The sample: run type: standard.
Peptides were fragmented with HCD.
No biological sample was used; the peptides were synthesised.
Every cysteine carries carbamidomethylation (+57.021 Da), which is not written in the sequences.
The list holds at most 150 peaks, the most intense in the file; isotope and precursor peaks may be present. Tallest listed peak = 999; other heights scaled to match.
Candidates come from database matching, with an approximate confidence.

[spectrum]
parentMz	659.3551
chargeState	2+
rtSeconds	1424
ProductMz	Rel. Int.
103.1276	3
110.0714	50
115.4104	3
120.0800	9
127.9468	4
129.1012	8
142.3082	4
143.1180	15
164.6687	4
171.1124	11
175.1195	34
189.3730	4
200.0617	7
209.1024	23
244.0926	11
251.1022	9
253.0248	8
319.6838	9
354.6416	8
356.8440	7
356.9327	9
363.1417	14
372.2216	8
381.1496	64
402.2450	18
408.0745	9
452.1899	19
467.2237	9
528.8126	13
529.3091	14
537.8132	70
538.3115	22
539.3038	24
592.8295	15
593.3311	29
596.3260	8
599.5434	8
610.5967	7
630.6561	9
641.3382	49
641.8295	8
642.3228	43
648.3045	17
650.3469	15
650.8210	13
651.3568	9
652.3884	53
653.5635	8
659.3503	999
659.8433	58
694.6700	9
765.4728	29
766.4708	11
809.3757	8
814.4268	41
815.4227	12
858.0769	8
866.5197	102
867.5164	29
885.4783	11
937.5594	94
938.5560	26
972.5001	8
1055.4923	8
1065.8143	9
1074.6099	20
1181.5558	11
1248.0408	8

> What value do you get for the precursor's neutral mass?
From (m/z − 1.00728) × 2 we get 1316.696 Da.

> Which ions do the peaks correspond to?
Imm-H (110.0714), y(1) (175.1195), int(HA) (209.1024), b(2) (244.0926), b(3)-H2O (363.1417), b(3) (381.1496), y(3) (402.2450), b(4) (452.1899), y(9)-H2O++ (528.8126), y(9)-H2O++ isotope (529.3091), y(9)++ (537.8132), y(9)++ isotope (538.3115), y(4) (539.3038), y(10)-H2O++ (592.8295), y(10)-NH3++ (593.3311), b(6)-H2O (648.3045), precursor-H2O++ (650.3469), y(5) (652.3884), precursor++ (659.3503), y(6) (765.4728), y(6) isotope (766.4708), y(7) (866.5197), y(7) isotope (867.5164), y(8) (937.5594), y(8) isotope (938.5560), y(9) (1074.6099)

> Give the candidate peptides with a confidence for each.
* DQHATIIHNLR	secure

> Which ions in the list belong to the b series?
b2, b3 and b4.